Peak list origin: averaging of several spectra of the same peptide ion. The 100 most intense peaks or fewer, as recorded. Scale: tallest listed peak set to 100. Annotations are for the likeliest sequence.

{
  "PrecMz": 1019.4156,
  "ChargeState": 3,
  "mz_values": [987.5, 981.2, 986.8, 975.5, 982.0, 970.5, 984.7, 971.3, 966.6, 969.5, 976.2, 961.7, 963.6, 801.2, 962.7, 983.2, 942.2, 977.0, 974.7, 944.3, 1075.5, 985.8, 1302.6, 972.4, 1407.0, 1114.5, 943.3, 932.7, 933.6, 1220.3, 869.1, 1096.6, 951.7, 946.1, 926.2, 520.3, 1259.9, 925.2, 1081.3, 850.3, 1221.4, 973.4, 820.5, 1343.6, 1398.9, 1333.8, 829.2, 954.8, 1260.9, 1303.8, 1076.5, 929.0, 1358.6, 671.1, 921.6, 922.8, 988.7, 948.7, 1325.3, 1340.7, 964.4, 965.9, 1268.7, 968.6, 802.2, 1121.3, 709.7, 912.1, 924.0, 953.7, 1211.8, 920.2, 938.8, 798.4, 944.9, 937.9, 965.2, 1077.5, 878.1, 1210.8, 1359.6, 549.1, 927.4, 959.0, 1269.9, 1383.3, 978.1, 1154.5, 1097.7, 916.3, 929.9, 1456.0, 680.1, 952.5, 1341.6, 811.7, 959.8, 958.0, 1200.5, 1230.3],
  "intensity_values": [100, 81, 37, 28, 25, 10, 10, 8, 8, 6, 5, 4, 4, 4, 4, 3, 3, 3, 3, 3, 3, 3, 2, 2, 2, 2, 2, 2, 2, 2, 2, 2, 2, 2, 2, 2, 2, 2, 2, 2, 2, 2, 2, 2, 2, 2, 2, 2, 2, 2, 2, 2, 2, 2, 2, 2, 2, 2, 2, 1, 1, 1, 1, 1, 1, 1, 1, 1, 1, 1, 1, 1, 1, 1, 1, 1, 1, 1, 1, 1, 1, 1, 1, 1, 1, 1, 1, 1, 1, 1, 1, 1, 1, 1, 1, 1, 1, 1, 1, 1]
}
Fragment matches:
y7 961.7
y8 1075.5
y10 1302.6
b10 1114.5
y13-H3PO4²⁺ 801.2
y24-H2O³⁺ 970.5
b10-H2O 1096.6
b17-H3PO4²⁺ 942.2
precursor-H3PO4³⁺ 986.8
y8 M+1 1076.5
b10-H2O M+1 1097.7
y10 M+1 1303.8
Sequence: EGGKNNRNEDEDNS[Phospho]DNINYYDNMKK - strong
Modifications: phosphorylation on S14
Molecular formula: C119H183N38O53PS
Calculated monoisotopic mass: 3055.2251 Da
Matched intensity: 15%
Bond coverage: 4 of 24

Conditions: Organism(s): Plasmodium falciparum. These are CID spectra. Low-resolution MS/MS; allow 0.5 m/z on fragment masses.